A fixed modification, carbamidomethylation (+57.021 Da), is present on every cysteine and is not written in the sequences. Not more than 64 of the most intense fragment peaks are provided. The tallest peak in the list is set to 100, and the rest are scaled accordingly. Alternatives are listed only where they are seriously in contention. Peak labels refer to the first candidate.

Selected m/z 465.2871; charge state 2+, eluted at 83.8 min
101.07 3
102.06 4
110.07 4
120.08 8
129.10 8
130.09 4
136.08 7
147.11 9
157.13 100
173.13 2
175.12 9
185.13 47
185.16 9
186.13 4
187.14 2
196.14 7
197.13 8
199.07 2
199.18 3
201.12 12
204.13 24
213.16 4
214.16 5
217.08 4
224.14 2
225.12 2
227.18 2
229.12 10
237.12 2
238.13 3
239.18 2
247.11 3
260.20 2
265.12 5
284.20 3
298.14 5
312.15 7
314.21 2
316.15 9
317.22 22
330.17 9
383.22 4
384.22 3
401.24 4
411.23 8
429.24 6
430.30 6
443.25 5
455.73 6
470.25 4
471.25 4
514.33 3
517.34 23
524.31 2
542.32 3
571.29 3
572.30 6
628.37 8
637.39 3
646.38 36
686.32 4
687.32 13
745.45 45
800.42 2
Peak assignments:
- 147.11: y1
- 204.13: y2
- 317.22: y3
- 430.30: y4
- 517.34: y5
- 646.38: y6
- 745.45: y7
- 185.13: b2
- 284.20: b3
- 129.10: y1-H2O
- 130.09: y1-NH3
- 186.13: y2-H2O
- 628.37: y6-H2O
- 157.13: a2
- 173.13: int. SL-CO
- 199.07: int. ES-H2O
- 199.18: int. LL-CO
- 201.12: int. SL
- 213.16: int. LV
- 217.08: int. ES
- 227.18: int. LL
- 229.12: int. VE
- 298.14: int. VES-H2O
- 314.21: int. SLL
- 316.15: int. VES
- 330.17: int. ESL
- 429.24: int. LVES
- 443.25: int. ESLL
- 102.06: E immonium
Top hit: ALVESLLGK
Confidence: confident
Modifications: none | Formula: C42H76N10O13 | Monoisotopic mass: 928.5593 Da | Intensity explained: 72% | Bonds covered: 7 of 8 | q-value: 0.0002 | Organism: Bombyx mori | Measured neutral mass: 928.560 Da | Order taken from the database: A1-L2

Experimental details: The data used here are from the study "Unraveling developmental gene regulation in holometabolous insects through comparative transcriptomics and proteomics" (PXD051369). The sample originates from Bombyx mori. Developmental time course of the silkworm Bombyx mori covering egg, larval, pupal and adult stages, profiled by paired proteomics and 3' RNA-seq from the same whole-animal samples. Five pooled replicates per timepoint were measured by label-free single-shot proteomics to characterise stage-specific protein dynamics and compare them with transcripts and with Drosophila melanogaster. Recorded for this sample: material: whole animal; time: egg, freshly laid (white); stage: egg. The digestion used trypsin. Mass spectrometer Orbitrap Exploris 480, fragmentation HCD.